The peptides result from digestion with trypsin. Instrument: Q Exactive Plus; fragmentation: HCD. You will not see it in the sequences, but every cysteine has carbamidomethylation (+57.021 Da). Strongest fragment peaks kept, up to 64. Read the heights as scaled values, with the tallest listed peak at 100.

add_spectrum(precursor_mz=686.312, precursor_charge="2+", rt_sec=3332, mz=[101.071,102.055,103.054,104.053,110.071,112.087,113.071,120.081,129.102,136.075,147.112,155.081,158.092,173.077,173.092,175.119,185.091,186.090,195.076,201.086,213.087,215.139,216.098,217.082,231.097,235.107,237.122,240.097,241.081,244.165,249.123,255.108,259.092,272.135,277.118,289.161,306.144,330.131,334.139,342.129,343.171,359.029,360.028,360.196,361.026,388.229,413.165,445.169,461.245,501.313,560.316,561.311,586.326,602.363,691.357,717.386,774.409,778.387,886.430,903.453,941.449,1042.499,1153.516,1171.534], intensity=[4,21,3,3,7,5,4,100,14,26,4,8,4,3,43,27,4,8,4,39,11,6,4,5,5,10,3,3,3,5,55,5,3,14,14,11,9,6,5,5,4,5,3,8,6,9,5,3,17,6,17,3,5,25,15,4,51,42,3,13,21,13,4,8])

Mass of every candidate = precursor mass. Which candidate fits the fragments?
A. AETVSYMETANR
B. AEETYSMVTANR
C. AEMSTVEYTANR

B, namely AEETYSMVTANR. Looking at matched b and y ions, we get 6 for A, 12 for B and 6 for C.

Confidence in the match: 99%
What each peak is: 102.055 = imm E; 104.053 = imm M; 112.087 = imm R-NH3; 136.075 = imm Y; 158.092 = y1-NH3; 173.092 = a2; 175.119 = y1; 201.086 = b2; 213.087 = internal-ET-H2O; 231.097 = internal-ET; 241.081 = internal-EE-H2O; 259.092 = internal-EE; 272.135 = y2-NH3; 289.161 = y2; 330.131 = b3; 343.171 = y3-NH3; 360.196 = y3; 413.165 = b4-H2O; 461.245 = y4; 560.316 = y5; 691.357 = y6; 778.387 = y7; 941.449 = y8; 1042.499 = y9; 1153.516 = y10-H2O; 1171.534 = y10